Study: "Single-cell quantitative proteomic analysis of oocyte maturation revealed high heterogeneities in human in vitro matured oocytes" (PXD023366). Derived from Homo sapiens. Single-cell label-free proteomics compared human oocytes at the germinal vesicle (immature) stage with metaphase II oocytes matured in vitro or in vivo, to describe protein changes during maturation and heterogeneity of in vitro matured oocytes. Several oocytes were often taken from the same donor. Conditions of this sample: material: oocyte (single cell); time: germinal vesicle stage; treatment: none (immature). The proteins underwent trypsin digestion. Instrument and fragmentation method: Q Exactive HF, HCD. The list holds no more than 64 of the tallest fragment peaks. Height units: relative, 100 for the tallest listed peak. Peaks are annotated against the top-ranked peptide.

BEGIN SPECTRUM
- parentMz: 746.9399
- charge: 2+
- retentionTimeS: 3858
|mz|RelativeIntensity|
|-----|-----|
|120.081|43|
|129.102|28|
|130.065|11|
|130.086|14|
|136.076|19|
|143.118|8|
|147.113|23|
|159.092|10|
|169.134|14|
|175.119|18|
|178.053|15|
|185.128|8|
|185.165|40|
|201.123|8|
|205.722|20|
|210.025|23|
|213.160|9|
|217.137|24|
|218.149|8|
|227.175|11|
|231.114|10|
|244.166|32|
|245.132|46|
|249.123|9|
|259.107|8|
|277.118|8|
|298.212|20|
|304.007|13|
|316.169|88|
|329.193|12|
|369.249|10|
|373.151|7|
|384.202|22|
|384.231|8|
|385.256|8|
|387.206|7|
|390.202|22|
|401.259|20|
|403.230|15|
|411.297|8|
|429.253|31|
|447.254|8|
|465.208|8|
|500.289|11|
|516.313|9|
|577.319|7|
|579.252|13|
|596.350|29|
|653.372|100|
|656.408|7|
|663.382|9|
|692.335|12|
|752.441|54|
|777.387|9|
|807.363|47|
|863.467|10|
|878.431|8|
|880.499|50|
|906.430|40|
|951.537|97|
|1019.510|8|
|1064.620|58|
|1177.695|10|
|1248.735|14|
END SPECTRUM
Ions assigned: y1 (175.119), y3 (329.193), y6 (596.350), y7 (653.372), y8 (752.441), y9 (880.499), y10 (951.537), y11 (1064.620), y12 (1177.695), y13 (1248.735), b2 (245.132), b3 (316.169), b4 (429.253), y9-NH3 (863.467), a2 (217.137), a4 (401.259), internal AL (185.128), internal LL (227.175), internal ALL (298.212), internal ALLA (369.249)
Leading candidate: LMALLAQVGPGLGPR (0.99)
Chemical formula: C67H117N19O17S
Calculated monoisotopic mass: 1491.8596 Da
Precursor mass error: +3.8 ppm
Backbone bonds with an ion: 10 of 14
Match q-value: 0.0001
Protein match: Zygote arrest protein 1 (ZAR1, Q86SH2)
Position in protein: 83-97
Taxon: Homo sapiens
Measured neutral mass: 1491.865 Da
Stretches of unproven order: L1-M2, P10-L12, G13-P14